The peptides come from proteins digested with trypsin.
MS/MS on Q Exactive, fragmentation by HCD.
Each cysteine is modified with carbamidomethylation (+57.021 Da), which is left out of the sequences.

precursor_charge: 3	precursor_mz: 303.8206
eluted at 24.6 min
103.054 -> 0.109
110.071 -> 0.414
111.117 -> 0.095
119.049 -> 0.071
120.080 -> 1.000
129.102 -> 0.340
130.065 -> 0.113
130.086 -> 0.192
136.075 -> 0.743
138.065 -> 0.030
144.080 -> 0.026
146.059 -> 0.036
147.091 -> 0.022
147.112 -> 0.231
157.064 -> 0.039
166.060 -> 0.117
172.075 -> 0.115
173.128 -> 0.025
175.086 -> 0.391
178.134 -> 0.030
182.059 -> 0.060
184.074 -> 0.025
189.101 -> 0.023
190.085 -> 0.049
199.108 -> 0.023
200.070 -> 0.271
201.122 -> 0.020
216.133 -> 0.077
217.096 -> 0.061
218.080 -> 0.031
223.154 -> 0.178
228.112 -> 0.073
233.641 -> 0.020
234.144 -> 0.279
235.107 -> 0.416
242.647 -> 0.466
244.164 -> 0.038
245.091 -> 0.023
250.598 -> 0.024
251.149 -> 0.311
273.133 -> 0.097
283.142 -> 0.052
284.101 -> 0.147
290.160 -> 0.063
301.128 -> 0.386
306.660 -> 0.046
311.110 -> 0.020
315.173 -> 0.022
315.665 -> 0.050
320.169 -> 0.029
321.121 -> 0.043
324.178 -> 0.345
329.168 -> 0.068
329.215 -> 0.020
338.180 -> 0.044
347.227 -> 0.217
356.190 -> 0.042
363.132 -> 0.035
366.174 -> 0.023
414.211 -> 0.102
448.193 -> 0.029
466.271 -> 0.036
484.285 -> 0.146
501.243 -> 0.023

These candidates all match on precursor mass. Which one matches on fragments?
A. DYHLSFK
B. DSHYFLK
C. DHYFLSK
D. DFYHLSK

Answer: D
The number of matched b and y ions is 1 for A, 1 for B, 3 for C and 6 for D.

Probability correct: 99%
Ion assignments:
147.11	y1
234.14	y2
347.23	y3
484.29	y4
242.65	y4++
324.18	y5++
129.10	y1-H2O
130.09	y1-NH3
216.13	y2-H2O
329.22	y3-H2O
466.27	y4-H2O
233.64	y4-H2O++
315.17	y5-H2O++
315.67	y5-NH3++
245.09	b2-H2O
235.11	a2
173.13	internal-LS-CO
201.12	internal-LS
223.15	internal-HL-CO
251.15	internal-HL
273.13	internal-YH-CO
301.13	internal-YH
320.17	internal-HLS-H2O
338.18	internal-HLS
414.21	internal-YHL
448.19	internal-FYH
501.24	internal-YHLS
110.07	imm(H)
120.08	imm(F)
136.08	imm(Y)